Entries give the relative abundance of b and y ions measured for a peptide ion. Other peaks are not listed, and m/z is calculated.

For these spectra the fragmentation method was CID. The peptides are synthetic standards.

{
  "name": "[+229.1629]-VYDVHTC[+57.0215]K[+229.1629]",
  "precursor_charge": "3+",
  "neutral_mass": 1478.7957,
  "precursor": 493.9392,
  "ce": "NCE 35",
  "mz": [319.181,329.239,376.276,387.710,422.232,437.244,472.756,536.306,552.771,607.329,637.354,706.397,843.456],
  "intensity": [20,10,50,60,90,999,70,130,30,909,290,110,20],
  "ann": ["y3++","b1","y1","y4++","b5++","y5++","b6++","y2","b7++","b3","y3","b4","b5"]
}

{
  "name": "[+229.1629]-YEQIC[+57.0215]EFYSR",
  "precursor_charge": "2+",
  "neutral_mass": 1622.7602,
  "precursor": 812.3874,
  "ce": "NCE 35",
  "mz": [262.151,351.166,393.234,425.214,522.276,572.283,650.335,701.325,763.419,861.356,923.449,974.440,1052.492,1102.499,1199.560,1231.541,1362.624,1449.656],
  "intensity": [30,10,260,70,569,889,519,150,599,380,250,280,999,569,460,549,200,220],
  "ann": ["y2","y5++","b1","y3","b2","y4","b3","y5","b4","y6","b5","y7","b6","y8","b7","y9","b8","b9"]
}

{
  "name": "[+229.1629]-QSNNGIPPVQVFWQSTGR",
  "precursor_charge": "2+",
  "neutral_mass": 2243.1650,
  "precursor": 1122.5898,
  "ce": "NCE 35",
  "mz": [358.229,445.261,559.304,673.347,701.367,730.368,734.358,843.452,881.426,940.505,980.495,1108.553,1264.685,1304.675,1363.753,1401.727,1510.822,1514.811,1571.833,1685.876,1696.901,1886.951],
  "intensity": [20,10,20,60,20,310,30,539,60,10,30,30,10,50,20,999,20,20,40,10,10,20],
  "ann": ["b1","b2","b3","b4","y12++","b5","y6","b6","y7","b7","y8","y9","b10","y11","b11","y12","b12","y13","y14","y15","b13","y17"]
}